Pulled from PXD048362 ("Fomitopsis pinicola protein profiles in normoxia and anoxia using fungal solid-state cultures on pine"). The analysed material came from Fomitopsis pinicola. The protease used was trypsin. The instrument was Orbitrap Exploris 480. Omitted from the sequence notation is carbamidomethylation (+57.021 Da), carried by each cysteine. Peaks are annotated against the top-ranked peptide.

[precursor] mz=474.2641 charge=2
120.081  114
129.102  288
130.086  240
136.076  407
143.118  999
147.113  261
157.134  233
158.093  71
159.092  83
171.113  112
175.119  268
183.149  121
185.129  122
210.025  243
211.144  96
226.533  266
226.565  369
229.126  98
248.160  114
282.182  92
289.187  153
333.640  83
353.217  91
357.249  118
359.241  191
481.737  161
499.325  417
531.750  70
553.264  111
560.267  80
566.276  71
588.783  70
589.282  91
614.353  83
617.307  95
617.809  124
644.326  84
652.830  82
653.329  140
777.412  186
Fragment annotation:
y1-H2O	129.102
y1-NH3	130.086
imm(Y)	136.076
a2	143.118
y1	147.113
int. LA-CO	157.134
b2	171.113
int. PL-CO	183.149
int. LA	185.129
int. PL	211.144
int. PLA	282.182
y3	289.187
int. PLAA	353.217
y5	499.325
y6	614.353
y7	777.412
Putative peptide: GIYDPLAAK [99%]
PTMs: none; Precursor error: +1.3 ppm; Share of listed intensity explained: 55%; Bond coverage: 5 of 8; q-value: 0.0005; Observed mass: 946.514 Da